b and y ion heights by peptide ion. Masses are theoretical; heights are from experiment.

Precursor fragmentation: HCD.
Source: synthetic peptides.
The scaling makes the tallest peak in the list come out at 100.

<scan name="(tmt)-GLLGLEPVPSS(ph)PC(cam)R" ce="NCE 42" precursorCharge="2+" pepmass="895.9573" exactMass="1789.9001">
<mz>175.119 287.192 335.150 400.276 432.202 513.360 570.381 683.465 783.286 812.508 909.561 1008.629</mz>
<intensity>47 76 6 100 81 57 97 55 2 92 26 18</intensity>
<ion>"y1" "b1" "y2" "b2" "y3" "b3" "b4" "b5" "y6" "b6" "b7" "b8"</ion>
</scan>

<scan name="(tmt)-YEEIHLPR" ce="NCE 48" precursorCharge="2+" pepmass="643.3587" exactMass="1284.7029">
<mz>175.119 272.172 385.256 393.234 451.234 522.276 635.399 651.319 764.403 893.484 901.462</mz>
<intensity>31 37 7 16 1 34 7 100 28 1 3</intensity>
<ion>"y1" "y2" "y3" "b1" "b5++" "b2" "y5" "b3" "b4" "y7" "b5"</ion>
</scan>

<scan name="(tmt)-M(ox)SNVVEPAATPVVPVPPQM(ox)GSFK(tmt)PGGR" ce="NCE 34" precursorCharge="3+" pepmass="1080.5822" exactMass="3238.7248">
<mz>175.119 372.240 377.206 386.215 464.238 578.281 591.319 677.349 703.874 752.401 776.417 850.461 890.541 905.460 977.573 1034.594 1048.580 1073.550 1144.587 1181.630 1245.635 1406.741 1503.794 1504.803 1540.824 1699.915 1736.945 1995.105</mz>
<intensity>4 1 3 16 1 9 3 30 7 45 36 3 3 100 2 8 2 9 17 23 26 5 17 12 5 17 3 2</intensity>
<ion>"y1" "y5++" "b1" "y4" "b2" "b3" "y9++" "b4" "y11++" "y12++" "b5" "y14++" "y6" "b6" "y7" "y8" "y18++" "b8" "b9" "y9" "b10" "y11" "y12" "b25++" "b13" "y14" "b15" "y17"</ion>
</scan>

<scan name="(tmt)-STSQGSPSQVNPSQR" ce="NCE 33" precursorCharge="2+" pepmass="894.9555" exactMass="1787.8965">
<mz>175.119 303.178 317.202 390.210 418.250 487.262 505.282 601.305 633.341 690.362 700.374 777.394 828.432 874.447 915.464 961.479 1012.517 1089.537 1099.549 1156.571 1188.606 1284.629 1302.649 1371.661 1472.709 1486.734 1614.792</mz>
<intensity>48 8 42 3 32 76 33 38 51 31 20 100 12 10 6 14 77 23 15 38 33 17 47 16 14 3 7</intensity>
<ion>"y1" "y2" "b1" "y3" "b2" "y4" "b3" "y5" "b4" "b5" "y6" "b6" "y7" "b7" "y8" "b8" "y9" "b9" "y10" "y11" "b10" "y12" "b11" "y13" "y14" "b13" "b14"</ion>
</scan>

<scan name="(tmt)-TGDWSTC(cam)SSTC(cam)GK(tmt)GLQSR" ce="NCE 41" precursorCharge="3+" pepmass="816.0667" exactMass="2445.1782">
<mz>175.119 262.151 331.218 388.239 390.210 487.801 503.266 560.315 567.816 618.340 661.856 689.346 776.378 877.425 879.427 972.453 974.594 1058.491 1124.488 1134.625 1136.541</mz>
<intensity>22 10 15 8 7 6 100 18 4 4 7 20 19 14 12 21 7 5 4 4 5</intensity>
<ion>"y1" "y2" "b1" "b2" "y3" "y7++" "b3" "y5" "y8++" "y9++" "y10++" "b4" "b5" "b6" "y14++" "b14++" "y7" "y17++" "b8" "y8" "b17++"</ion>
</scan>

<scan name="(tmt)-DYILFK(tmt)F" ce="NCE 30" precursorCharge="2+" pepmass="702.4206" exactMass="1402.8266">
<mz>345.197 508.260 523.344 619.881 621.345 670.413 734.429 783.497 881.497 896.581 1059.644</mz>
<intensity>58 37 21 100 50 36 35 50 14 22 33</intensity>
<ion>"b1" "b2" "y2" "b6++" "b3" "y3" "b4" "y4" "b5" "y5" "y6"</ion>
</scan>

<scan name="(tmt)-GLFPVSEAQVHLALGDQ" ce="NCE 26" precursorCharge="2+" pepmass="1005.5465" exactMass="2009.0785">
<mz>147.076 262.103 319.125 400.276 432.209 503.246 547.344 616.330 697.885 743.465 753.389 754.427 789.946 830.497 846.488 852.457 874.998 932.512 959.540 980.516 1030.577 1051.553 1158.636 1257.704 1267.628 1394.763 1463.749 1507.847 1610.817</mz>
<intensity>1 1 2 6 3 7 21 8 57 5 24 69 100 2 74 4 16 70 5 2 3 3 8 24 2 7 7 4 2</intensity>
<ion>"y1" "y2" "y3" "b2" "y4" "y5" "b3" "y6" "b11++" "b5" "y7" "b12++" "b13++" "b6" "b14++" "y8" "b15++" "b16++" "b7" "y9" "b8" "y10" "b9" "b10" "y12" "b11" "y14" "b12" "y15"</ion>
</scan>

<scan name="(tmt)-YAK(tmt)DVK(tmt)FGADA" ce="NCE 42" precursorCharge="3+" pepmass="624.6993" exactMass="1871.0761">
<mz>205.082 333.140 393.234 411.268 464.271 468.781 480.209 518.316 696.945 704.914 740.432 821.529 834.508 837.467 936.535 1035.624 1051.562</mz>
<intensity>7 1 35 7 17 100 3 12 3 5 10 2 1 14 28 3 7</intensity>
<ion>"y2" "y4" "b1" "b3++" "b2" "b4++" "y5" "b5++" "b6++" "y9++" "y10++" "b3" "b9++" "y6" "y7" "b5" "y8"</ion>
</scan>